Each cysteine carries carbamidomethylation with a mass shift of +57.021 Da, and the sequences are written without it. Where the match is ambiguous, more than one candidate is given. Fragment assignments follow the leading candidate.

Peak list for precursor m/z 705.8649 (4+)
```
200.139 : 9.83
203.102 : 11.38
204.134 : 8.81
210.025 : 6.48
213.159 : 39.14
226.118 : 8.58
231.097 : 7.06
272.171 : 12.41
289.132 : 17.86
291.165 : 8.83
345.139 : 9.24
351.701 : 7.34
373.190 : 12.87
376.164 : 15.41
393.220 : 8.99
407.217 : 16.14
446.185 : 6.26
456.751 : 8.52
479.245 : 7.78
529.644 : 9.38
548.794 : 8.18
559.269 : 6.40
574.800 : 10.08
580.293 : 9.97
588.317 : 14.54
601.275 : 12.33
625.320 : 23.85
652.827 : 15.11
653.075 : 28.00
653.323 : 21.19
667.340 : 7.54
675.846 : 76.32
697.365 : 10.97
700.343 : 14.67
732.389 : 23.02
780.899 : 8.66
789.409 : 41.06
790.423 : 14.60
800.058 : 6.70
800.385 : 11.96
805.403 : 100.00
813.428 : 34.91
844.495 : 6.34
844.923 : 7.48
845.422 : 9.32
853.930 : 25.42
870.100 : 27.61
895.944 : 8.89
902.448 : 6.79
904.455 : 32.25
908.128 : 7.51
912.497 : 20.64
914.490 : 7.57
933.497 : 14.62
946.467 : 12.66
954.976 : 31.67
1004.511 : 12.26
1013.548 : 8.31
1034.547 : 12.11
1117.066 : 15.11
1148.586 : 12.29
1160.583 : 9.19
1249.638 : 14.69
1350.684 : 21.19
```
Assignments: {"y2": 204.134, "y3": 291.165, "y5": 479.245, "y6": 580.293, "y8": 805.403, "y9": 933.497, "y10": 1034.547, "y11": 1148.586, "y11 2+": 574.800, "y12": 1249.638, "y12 2+": 625.320, "y13": 1350.684, "y13 2+": 675.846, "y14 2+": 732.389, "y15 2+": 789.409, "y16 2+": 853.930, "y17 2+": 904.455, "y18 2+": 954.976, "y19 2+": 1004.511, "y21 2+": 1117.066, "y22 2+": 1160.583, "y24 3+": 870.100, "y24 4+": 652.827, "b2": 213.159, "b3": 373.190, "b5": 588.317, "b7": 813.428, "b7 2+": 407.217, "b8": 912.497, "b8 2+": 456.751, "b9": 1013.548, "y15-NH3 2+": 780.899, "y16-H2O 2+": 844.923, "y16-NH3 2+": 845.422, "y17-NH3 2+": 895.944, "y18-NH3 2+": 946.467, "b10-H2O 2+": 548.794, "int(TT)": 203.102, "int(PQ)": 226.118, "int(TE)": 231.097, "int(CK)": 289.132, "int(TEN)": 345.139, "int(CKS)": 376.164, "int(TTEN)": 446.185, "y24 4+ M+1": 653.075, "y24 4+ M+2": 653.323}
Suggested sequence: VLCKSPQVTTENITTNTKPQTSTSGK
Est. probability: 99%
PTMs: only the fixed ones | Elemental formula: C117H202N34O44S | Precursor error: -1.1 ppm | Source protein: Proliferation marker protein Ki-67 (Mki67, E9PVX6) | Position in protein: 996-1021 | Organism: Mus musculus | Order not shown by the fragments: V1-L2, P6-Q7, P19-Q20, S22-T23, G25-K26

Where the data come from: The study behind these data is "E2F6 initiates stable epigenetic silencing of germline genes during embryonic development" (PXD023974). Sample organism: Mus musculus. Conditions of this sample: strain: E14TG2a embryonic stem cells; material: nuclear extract; genotype: 3xHA-E2F6 expressing; treatment: anti-HA immunoprecipitation. The mass spectrometer was Q Exactive Plus.